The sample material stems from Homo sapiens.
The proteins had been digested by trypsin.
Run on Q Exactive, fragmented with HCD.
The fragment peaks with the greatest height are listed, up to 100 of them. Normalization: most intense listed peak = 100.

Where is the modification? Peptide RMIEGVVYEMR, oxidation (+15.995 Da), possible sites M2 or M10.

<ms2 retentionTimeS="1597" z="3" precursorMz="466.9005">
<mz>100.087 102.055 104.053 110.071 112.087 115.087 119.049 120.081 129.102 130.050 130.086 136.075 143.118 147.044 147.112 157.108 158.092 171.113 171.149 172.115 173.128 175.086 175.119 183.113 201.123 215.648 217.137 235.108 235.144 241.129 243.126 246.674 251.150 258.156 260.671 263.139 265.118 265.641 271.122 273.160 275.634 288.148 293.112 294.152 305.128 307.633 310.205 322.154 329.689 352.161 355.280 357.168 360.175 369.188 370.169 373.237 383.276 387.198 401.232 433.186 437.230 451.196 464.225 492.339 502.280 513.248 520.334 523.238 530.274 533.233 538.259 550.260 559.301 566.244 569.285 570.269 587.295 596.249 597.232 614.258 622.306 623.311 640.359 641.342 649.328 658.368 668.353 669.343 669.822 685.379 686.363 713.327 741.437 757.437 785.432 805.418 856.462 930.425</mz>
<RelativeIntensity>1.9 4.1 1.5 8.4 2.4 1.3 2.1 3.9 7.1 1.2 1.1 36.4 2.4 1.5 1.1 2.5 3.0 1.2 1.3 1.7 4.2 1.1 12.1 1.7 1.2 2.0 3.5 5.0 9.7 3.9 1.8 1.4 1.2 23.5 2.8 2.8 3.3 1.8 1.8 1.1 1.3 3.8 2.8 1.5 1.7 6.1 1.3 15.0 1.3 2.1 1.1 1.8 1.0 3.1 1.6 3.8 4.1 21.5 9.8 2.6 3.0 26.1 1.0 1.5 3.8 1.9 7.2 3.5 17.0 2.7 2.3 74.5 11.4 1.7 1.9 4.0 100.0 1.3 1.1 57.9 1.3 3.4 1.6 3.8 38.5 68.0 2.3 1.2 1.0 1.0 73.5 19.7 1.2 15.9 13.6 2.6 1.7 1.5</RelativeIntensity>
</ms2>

On the basis of b5 at 587.295, y4 at 614.258 and b6 at 686.363, the site that fits is M10, not M2. M10 carries the modification: RMIEGVVYEM(+15.99)R.

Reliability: 99%
Fragment assignments: 175.119 = y1 | 322.154 = y2 | 451.196 = y3 | 614.258 = y4 | 307.633 = y4^2 | 713.327 = y5 | 357.168 = y5^2 | 288.148 = b2 | 401.232 = b3 | 201.123 = b3^2 | 530.274 = b4 | 265.641 = b4^2 | 587.295 = b5 | 294.152 = b5^2 | 686.363 = b6 | 785.432 = b7 | 157.108 = y1-H2O | 158.092 = y1-NH3 | 258.156 = y2-CH4SO | 305.128 = y2-NH3 | 387.198 = y3-CH4SO | 433.186 = y3-H2O | 550.260 = y4-CH4SO | 596.249 = y4-H2O | 597.232 = y4-NH3 | 275.634 = y4-CH4SO^2 | 649.328 = y5-CH4SO | 805.418 = y7-CH4SO | 271.122 = b2-NH3 | 513.248 = b4-NH3 | 569.285 = b5-H2O | 570.269 = b5-NH3 | 668.353 = b6-H2O | 669.343 = b6-NH3 | 373.237 = a3 | 502.280 = a4 | 559.301 = a5 | 658.368 = a6 | 757.437 = a7 | 235.144 = internal VY-CO | 263.139 = internal VY | 265.118 = internal YE-CO | 293.112 = internal YE | 102.055 = E immonium | 104.053 = M immonium | 112.087 = R-NH3 immonium | 136.075 = Y immonium